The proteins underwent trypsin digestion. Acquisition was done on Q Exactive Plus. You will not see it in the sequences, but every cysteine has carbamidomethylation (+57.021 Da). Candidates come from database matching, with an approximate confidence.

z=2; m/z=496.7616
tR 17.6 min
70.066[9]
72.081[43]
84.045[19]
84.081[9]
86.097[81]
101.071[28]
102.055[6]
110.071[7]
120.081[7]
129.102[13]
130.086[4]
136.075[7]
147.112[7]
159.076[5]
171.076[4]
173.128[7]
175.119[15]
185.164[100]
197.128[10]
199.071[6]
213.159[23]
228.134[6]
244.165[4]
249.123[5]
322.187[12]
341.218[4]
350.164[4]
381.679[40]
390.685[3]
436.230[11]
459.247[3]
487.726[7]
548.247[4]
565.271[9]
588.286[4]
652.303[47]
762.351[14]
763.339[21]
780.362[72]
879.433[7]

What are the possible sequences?
LVQSENFR
Match confidence: very high, 99%

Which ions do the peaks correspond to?
a(2) at 185.16 | imm(L/I) at 86.10 | y(6) at 780.36 | y(5) at 652.30 | imm(V) at 72.08 | y(6)-H2O++ at 381.68 | imm(Q) at 101.07 | b(2) at 213.16 | y(6)-NH3 at 763.34 | imm(E-H2O) at 84.05 | y(1) at 175.12 | y(6)-H2O at 762.35 | y(2) at 322.19 | y(3) at 436.23 | y(4) at 565.27 | y(7) at 879.43 | imm(F) at 120.08 | internal VQ at 228.13 | imm(E) at 102.06 | b(3) at 341.22 | y(4)-NH3 at 548.25 | y(6)++ at 390.69

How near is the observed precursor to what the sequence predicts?
Calculated m/z: 496.7616; error: 0.0 ppm.